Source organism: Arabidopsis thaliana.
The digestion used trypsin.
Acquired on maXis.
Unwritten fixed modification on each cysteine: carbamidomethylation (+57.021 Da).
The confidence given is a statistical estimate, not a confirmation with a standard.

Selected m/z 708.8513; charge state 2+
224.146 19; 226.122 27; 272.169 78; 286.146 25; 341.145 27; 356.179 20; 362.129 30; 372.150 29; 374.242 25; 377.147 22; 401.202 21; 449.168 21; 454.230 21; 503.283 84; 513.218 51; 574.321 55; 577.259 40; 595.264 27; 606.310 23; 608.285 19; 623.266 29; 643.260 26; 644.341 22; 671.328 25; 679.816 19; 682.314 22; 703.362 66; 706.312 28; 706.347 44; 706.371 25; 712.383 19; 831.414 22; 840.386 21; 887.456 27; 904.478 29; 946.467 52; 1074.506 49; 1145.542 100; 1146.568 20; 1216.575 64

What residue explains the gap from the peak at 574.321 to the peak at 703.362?
The separation is 129.041, consistent with glutamate (E) at residue mass 129.043.

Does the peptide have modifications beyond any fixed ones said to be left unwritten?
Nope.

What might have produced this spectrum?
1) SIAAENQEAEQVK [0.99]

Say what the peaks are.
- y10, 1145.542
- y4, 503.283
- y6, 703.362
- y11, 1216.575
- y5, 574.321
- y9, 1074.506
- int(ENQ), 372.150
- y3, 374.242
- y7, 831.414
- b5-H2O, 454.230

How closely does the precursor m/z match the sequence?
Calc. m/z 708.8519, error -0.8 ppm.

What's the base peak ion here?
The m/z 1145.542 peak is y10, meaning the last 10 residues (AENQEAEQVK), charge 1+.

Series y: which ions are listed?
y3, y4, y5, y6, y7, y9, y10 and y11.